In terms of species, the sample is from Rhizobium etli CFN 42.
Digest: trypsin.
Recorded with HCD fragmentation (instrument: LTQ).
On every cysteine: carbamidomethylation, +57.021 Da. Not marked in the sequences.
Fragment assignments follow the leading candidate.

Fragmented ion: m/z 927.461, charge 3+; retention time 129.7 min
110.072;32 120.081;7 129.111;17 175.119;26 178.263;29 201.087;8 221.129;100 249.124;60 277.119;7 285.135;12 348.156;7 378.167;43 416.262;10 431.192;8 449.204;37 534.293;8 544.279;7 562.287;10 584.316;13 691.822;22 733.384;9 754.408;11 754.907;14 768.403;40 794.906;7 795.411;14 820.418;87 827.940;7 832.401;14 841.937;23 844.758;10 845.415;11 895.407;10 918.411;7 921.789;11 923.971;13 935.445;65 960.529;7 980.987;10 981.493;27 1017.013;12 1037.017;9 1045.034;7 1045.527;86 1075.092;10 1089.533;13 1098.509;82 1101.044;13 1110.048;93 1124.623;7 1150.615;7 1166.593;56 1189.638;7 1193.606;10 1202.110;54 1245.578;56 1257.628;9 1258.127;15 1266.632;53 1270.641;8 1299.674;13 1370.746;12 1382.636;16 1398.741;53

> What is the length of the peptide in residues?
A total of 24 residues.

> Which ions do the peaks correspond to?
175.12,y1
416.26,y3
733.38,y6
820.42,y7
935.45,y8
1098.51,y9
1245.58,y10
1382.64,y11
691.82,y11²⁺
981.49,y16²⁺
1017.01,y17²⁺
1045.53,y18²⁺
1110.05,y19²⁺
1166.59,y20²⁺
1202.11,y21²⁺
1266.63,y22²⁺
844.76,y22³⁺
249.12,b2
378.17,b3
449.20,b4
562.29,b5
1089.53,b10
1299.67,b12
1398.74,b13
768.40,b14²⁺
841.94,b15²⁺
980.99,b17²⁺
918.41,y8-NH3
1037.02,y18-NH3²⁺
1101.04,y19-H2O²⁺
1193.61,y21-NH3²⁺
1257.63,y22-H2O²⁺
1258.13,y22-NH3²⁺
431.19,b4-H2O
544.28,b5-H2O
221.13,a2
534.29,a5
1370.75,a13
921.79,precursor-NH3³⁺
201.09,EA internal
277.12,FE internal
285.14,HF internal
348.16,FEA internal
110.07,imm H
120.08,imm F

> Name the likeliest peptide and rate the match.
TFEALEGANRPIVHFYN[Deamidated]STSELQR [near certain]